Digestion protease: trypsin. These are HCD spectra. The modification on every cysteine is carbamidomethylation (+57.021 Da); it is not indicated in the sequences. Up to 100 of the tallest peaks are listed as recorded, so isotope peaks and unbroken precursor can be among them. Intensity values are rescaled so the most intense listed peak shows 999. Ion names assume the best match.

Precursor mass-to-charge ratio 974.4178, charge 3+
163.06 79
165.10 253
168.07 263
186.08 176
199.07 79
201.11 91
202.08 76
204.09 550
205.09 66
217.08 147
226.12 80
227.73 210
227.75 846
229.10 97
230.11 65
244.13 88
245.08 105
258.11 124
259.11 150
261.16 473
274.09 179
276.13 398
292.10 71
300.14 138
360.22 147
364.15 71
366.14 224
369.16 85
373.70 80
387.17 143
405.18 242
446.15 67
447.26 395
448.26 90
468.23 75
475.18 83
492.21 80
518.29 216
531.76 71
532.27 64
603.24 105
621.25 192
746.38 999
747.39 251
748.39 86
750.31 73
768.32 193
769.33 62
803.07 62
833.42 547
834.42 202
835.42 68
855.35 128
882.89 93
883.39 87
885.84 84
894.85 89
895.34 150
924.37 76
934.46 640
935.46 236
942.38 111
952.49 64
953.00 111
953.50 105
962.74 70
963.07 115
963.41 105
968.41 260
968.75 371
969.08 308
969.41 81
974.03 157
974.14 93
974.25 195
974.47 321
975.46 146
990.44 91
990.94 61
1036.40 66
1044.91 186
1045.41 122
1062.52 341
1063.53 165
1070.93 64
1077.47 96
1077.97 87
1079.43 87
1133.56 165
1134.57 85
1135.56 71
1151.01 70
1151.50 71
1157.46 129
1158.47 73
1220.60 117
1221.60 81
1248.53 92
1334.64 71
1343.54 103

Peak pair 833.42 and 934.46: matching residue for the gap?
Peak-to-peak difference 101.04; matches threonine (T), residue mass 101.05.

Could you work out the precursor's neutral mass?
2920.232 Da, which is the difference m/z − 1.00728 multiplied by 3.

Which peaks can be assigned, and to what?
  261.16 y(2)
  360.22 y(3)
  447.26 y(4)
  518.29 y(5)
  746.38 y(7)
  373.70 y(7)^2
  833.42 y(8)
  934.46 y(9)
  1062.52 y(10)
  531.76 y(10)^2
  1133.56 y(11)
  1220.60 y(12)
  1334.64 y(13)
  882.89 y(17)^2
  990.44 y(19)^2
  1077.47 y(21)^2
  1151.01 y(22)^2
  276.13 b(2)
  405.18 b(3)
  492.21 b(4)
  621.25 b(5)
  768.32 b(6)
  855.35 b(7)
  942.38 b(8)
  1343.54 b(12)
  244.13 y(2)-17
  259.11 b(2)-17
  387.17 b(3)-18
  475.18 b(4)-17
  603.24 b(5)-18
  750.31 b(6)-18
  924.37 b(8)-18
  968.41 precursor-18^3
  199.07 int. ES-18
  201.11 int. PM-28
  202.08 int. NS
  217.08 int. ES
  229.10 int. PM
  230.11 int. QT
  245.08 int. ED
  258.11 int. QE
  300.14 int. PMA
  364.15 int. SEF
  446.15 int. DENS
  448.26 y(4) 13C
  532.27 y(10)^2 13C
  747.39 y(7) 13C
  748.39 y(7) 13C2
  769.33 b(6) 13C
  834.42 y(8) 13C
  835.42 y(8) 13C2
  883.39 y(17)^2 13C
  935.46 y(9) 13C
  968.75 precursor-18^3 13C
  969.08 precursor-18^3 13C2
  969.41 precursor-18^3 13C3
  990.94 y(19)^2 13C
  1063.53 y(10) 13C
  1077.97 y(21)^2 13C
  1134.57 y(11) 13C
  1135.56 y(11) 13C2
  1221.60 y(12) 13C

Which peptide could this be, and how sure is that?
FQESEFSSSQGEDENSAQTSPMASVNK
Confidence: very strong

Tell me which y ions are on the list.
y2, y3, y4, y5, y7, y8, y9, y10, y11, y12, y13, y17, y19, y21 and y22.

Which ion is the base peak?
The peak at m/z 746.38 comes from y(7), that is, the last 7 residues (PMASVNK), charge 1+.